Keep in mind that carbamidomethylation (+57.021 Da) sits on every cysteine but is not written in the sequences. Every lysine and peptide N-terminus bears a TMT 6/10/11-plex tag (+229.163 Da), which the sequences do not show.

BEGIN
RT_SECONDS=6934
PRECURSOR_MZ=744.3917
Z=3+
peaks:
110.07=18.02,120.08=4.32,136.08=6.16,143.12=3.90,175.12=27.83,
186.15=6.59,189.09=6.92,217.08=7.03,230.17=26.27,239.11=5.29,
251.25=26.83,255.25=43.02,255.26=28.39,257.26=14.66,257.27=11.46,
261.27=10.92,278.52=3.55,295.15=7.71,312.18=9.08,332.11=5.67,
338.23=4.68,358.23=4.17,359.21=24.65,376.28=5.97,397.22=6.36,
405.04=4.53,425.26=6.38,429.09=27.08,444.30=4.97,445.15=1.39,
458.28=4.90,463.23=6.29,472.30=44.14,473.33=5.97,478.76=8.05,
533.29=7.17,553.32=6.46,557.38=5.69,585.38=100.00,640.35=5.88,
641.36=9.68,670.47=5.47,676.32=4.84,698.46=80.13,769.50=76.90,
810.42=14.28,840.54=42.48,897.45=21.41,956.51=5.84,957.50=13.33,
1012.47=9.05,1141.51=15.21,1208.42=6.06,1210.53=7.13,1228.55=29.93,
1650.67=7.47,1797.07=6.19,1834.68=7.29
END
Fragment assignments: y(1) = 175.12, y(2) = 312.18, y(3) = 425.26, y(4) = 553.32, y(5) = 640.35, b(1) = 359.21, b(2) = 472.30, b(3) = 585.38, b(4) = 698.46, b(5) = 769.50, b(6) = 840.54, y(2)-NH3 = 295.15, y(7)-CH4SO = 810.42, y(8)-CH4SO = 897.45, y(9)-CH4SO = 1012.47, y(11)-CH4SO = 1228.55, a(2) = 444.30, a(3) = 557.38, a(4) = 670.47, internal-SE-CO = 189.09, internal-SE = 217.08, internal-SED = 332.11, imm. H = 110.07, intact tag = 230.17
Peptide: EILLAAVSEDSSM(ox)SQIHR (99%)
Chemical formula: C91[13C]4H160N25[15N]O33S
Monoisotopic mass: 2230.1466 Da
Matched intensity: 64%
Precursor neutral mass: 2230.153 Da
Residues whose order the peaks leave open: V7-M13

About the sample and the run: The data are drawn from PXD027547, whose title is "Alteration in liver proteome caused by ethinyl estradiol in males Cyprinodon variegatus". Species of origin: Cyprinodon variegatus. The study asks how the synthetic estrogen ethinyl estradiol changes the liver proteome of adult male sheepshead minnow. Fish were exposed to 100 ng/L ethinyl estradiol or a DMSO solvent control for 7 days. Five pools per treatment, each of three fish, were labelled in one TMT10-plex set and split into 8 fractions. Experimental condition: run type: fraction series; material: liver; sex: male; TMT mix: 5 ethinyl estradiol 100 ng/L pools and 5 solvent control (DMSO) pools; time: 7 days exposure. Proteolytic enzyme: trypsin. Source instrument: LTQ Orbitrap Elite.